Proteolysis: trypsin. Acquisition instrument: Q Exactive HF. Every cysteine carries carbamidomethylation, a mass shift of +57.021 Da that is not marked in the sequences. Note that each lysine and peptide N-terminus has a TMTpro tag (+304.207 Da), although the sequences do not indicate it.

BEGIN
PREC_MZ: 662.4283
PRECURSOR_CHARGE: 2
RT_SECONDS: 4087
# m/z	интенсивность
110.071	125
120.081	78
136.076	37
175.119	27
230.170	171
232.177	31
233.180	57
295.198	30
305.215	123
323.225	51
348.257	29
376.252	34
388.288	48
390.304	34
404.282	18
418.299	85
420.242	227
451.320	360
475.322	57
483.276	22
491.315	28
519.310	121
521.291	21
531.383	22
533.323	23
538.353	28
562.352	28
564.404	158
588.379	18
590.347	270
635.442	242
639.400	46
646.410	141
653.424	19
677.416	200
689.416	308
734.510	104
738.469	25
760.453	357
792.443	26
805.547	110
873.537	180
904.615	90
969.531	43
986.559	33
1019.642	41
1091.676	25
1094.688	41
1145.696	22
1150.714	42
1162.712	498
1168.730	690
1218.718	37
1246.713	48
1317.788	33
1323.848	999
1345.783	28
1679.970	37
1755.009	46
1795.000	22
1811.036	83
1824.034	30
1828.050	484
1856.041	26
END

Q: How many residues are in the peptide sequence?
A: It has 7 residues.

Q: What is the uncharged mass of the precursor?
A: 1322.842 Da = 2 × (m/z − 1.00728).

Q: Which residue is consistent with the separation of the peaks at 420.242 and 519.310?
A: The separation is 99.068, consistent with valine (V) at residue mass 99.068.

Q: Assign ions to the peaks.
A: 305.215 (tag ion) | 420.242 (b1) | 451.320 (y1) | 491.315 (a2) | 519.310 (b2) | 562.352 (a3) | 564.404 (y2) | 590.347 (b3) | 635.442 (y3) | 653.424 (prec-18^2) | 689.416 (b4) | 734.510 (y4) | 760.453 (b5) | 805.547 (y5) | 873.537 (b6) | 904.615 (y6) | 1323.848 (prec)

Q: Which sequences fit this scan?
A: DVAVAIK - 99%